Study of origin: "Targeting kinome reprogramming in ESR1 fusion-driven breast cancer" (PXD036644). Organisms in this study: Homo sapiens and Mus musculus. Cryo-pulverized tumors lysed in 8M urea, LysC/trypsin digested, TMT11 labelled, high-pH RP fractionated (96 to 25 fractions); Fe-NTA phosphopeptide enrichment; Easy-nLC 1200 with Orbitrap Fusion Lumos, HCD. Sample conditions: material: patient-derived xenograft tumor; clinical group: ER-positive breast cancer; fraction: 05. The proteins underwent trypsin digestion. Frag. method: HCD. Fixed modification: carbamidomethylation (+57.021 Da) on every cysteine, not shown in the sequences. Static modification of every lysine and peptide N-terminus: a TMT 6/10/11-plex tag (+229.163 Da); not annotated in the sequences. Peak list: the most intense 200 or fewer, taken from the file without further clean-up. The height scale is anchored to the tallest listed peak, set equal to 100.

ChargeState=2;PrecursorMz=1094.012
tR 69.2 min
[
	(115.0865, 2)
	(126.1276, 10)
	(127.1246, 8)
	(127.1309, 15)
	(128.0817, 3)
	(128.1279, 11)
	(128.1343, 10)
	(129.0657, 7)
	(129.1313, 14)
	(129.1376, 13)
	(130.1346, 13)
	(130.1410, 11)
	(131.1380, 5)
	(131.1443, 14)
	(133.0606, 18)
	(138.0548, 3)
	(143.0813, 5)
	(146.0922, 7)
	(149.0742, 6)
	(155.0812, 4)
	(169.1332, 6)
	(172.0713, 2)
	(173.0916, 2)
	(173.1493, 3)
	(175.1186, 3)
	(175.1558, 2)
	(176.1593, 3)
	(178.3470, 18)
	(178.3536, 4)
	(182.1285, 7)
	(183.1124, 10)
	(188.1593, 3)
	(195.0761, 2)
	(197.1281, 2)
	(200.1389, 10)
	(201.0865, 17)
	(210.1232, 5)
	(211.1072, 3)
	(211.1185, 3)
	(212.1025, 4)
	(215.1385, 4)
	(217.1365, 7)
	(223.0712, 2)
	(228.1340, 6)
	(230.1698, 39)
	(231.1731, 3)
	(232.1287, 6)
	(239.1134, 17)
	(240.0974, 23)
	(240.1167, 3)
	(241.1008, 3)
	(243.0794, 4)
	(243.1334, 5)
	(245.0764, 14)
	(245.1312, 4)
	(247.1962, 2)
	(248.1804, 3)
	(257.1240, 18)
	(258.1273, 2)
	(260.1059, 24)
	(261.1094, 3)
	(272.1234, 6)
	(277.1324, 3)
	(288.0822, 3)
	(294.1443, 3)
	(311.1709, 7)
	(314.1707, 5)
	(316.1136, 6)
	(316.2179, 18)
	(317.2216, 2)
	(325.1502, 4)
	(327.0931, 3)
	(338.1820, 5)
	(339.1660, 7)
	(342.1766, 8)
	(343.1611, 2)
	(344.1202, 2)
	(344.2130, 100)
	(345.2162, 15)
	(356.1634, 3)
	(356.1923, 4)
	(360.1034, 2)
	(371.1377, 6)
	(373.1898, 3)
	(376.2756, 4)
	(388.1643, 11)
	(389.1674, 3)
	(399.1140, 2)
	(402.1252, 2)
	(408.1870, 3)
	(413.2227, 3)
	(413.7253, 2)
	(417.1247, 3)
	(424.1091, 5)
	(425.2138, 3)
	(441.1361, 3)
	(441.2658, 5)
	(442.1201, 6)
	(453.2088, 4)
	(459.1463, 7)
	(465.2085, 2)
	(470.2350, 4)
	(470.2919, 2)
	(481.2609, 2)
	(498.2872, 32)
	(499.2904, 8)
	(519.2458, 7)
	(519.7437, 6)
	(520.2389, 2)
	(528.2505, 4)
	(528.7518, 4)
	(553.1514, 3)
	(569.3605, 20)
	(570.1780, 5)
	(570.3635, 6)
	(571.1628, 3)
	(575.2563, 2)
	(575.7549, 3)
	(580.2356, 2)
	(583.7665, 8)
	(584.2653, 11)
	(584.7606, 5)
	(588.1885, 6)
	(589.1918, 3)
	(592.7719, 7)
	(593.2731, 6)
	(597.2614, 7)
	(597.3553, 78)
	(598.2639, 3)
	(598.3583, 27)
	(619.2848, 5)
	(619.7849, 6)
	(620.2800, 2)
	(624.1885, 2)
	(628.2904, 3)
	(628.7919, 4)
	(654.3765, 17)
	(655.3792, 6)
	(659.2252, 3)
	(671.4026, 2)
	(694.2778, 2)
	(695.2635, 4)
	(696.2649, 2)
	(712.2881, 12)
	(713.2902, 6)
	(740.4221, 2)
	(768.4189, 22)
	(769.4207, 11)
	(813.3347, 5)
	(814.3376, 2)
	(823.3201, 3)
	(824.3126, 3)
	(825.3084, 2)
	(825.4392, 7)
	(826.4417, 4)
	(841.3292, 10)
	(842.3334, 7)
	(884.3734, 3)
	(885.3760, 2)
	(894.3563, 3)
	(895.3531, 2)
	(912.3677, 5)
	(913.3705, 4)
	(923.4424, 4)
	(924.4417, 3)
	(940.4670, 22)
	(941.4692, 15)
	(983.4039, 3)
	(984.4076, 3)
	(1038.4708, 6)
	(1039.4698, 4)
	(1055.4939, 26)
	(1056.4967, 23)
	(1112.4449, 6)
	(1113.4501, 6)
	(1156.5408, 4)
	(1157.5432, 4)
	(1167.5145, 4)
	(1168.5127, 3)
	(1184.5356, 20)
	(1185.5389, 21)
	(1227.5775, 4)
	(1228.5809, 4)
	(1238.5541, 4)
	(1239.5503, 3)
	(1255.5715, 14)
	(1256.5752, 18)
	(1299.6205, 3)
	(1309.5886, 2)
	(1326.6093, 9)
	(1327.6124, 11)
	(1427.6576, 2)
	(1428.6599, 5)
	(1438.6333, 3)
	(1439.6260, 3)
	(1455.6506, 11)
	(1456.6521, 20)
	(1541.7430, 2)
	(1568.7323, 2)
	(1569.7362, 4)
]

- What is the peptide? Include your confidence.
  NPGVGNGDDEAAELMQQVN - confident

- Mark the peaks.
  b1 = 344.2130 | b4 = 597.3553 | whole tag = 230.1698 | b3 = 498.2872 | b4 iso1 = 598.3583 | b9 = 1055.4939 | internal MQ = 260.1059 | b9 iso1 = 1056.4967 | b8 = 940.4670 | b6 = 768.4189 | b10 iso1 = 1185.5389 | a4 = 569.3605 | b10 = 1184.5356 | internal QQ = 257.1240 | y1 = 133.0606 | b11 iso1 = 1256.5752 | a1 = 316.2179 | b5 = 654.3765 | internal EA = 201.0865 | b8 iso1 = 941.4692 | reporter ion = 127.1309 | b1 iso1 = 345.2162 | b11 = 1255.5715 | reporter ion = 129.1313 | internal DE = 245.0764 | reporter ion = 131.1443 | reporter ion = 129.1376 | reporter ion = 130.1346 | reporter ion = 130.1410 | b6 iso1 = 769.4207 | b13 = 1455.6506 | internal MQQ = 388.1643 | b12 iso1 = 1327.6124 | reporter ion = 128.1279 | reporter ion = 126.1276 | internal QV-CO = 200.1389 | reporter ion = 128.1343 | b12 = 1326.6093 | b3 iso1 = 499.2904 | y3-H2O = 342.1766 | reporter ion = 127.1246 | internal LM-CO = 217.1365 | internal PGVG = 311.1709 | b7 = 825.4392 | internal EAA = 272.1234 | a4 iso1 = 570.3635 | internal QV = 228.1340 | internal DEA = 316.1136 | b9-NH3 = 1038.4708 | y2 = 232.1287 | b5 iso1 = 655.3792 | y5 = 619.2848 | b2 = 441.2658 | internal AEL = 314.1707 | internal AA = 143.0813 | internal EL = 243.1334 | reporter ion = 131.1380 | internal EL-CO = 215.1385 | b7 iso1 = 826.4417 | y4-H2O = 470.2350 | a11 iso1 = 1228.5809 | a11 = 1227.5775 | b8-NH3 = 923.4424 | b10-NH3 = 1167.5145 | b9-NH3 iso1 = 1039.4698 | a10 = 1156.5408 | b11-NH3 = 1238.5541 | internal PG = 155.0812 | internal LM = 245.1312 | a10 iso1 = 1157.5432 | internal QQV = 356.1923 | b13-NH3 iso1 = 1439.6260 | b13-NH3 = 1438.6333 | whole tag iso1 = 231.1731 | internal LMQ = 373.1898 | internal PGVGN = 425.2138 | internal GDD = 288.0822 | internal GDDE = 417.1247 | b10-NH3 iso1 = 1168.5127 | internal MQQ iso1 = 389.1674 | internal MQ iso1 = 261.1094 | b8-NH3 iso1 = 924.4417 | b11-NH3 iso1 = 1239.5503 | internal EA-CO = 173.0916 | a13 = 1427.6576 | internal GNGD = 344.1202 | a3 = 470.2919 | y3-NH3 = 343.1611 | internal DDE = 360.1034 | a6 = 740.4221 | internal GN = 172.0713 | internal AA-CO = 115.0865 | b12-NH3 = 1309.5886 | b14 = 1568.7323 | b3-NH3 = 481.2609 | a1 iso1 = 317.2216 | internal QQ iso1 = 258.1273 | internal NGDD = 402.1252

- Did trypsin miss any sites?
  No.